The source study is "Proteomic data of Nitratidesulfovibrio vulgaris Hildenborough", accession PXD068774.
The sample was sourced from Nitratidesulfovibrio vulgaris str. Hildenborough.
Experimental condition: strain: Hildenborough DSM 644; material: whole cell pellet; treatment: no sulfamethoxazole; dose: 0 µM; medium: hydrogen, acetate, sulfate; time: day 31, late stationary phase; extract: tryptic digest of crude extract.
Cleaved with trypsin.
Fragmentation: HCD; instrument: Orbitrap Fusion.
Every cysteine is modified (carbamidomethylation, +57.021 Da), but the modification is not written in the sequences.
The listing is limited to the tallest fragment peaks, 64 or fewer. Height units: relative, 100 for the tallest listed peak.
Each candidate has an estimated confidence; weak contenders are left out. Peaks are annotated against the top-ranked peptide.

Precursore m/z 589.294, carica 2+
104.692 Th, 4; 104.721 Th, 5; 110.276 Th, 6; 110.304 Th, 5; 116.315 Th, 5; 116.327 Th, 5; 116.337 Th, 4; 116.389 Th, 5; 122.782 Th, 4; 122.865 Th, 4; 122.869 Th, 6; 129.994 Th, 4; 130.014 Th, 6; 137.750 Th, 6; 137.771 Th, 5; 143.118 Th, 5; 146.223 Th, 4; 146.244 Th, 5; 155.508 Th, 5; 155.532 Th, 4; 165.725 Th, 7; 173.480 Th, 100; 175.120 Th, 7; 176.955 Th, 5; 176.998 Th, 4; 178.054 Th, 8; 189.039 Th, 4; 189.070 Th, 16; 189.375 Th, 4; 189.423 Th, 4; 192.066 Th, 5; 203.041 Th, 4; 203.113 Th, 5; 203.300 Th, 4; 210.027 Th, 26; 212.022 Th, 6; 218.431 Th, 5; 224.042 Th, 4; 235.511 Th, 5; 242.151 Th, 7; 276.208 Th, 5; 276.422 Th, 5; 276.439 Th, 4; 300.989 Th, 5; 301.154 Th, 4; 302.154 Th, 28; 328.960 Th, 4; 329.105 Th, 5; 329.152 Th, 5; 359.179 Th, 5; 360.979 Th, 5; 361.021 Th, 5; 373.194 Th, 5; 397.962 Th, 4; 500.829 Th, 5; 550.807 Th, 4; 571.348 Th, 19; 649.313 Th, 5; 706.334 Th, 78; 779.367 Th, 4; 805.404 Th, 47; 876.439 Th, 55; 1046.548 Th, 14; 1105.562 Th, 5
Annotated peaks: 175.120 (y1); 649.313 (y5); 706.334 (y6); 805.404 (y7); 876.439 (y8); 1046.548 (y10); 189.070 (b2); 302.154 (b3); 373.194 (b4); 242.151 (int(GIA))
Ranking:
* MGIAVGCTVNR: very high
Modified residues: only the fixed ones | Elemental formula: C47H84N16O15S2 | Cleavages seen: 7 of 10 | From protein: Aspartyl/glutamyl-tRNA(Asn/Gln) amidotransferase subunit B (gatB, Q72AV5) | Residues whose order the peaks leave open: C7-N10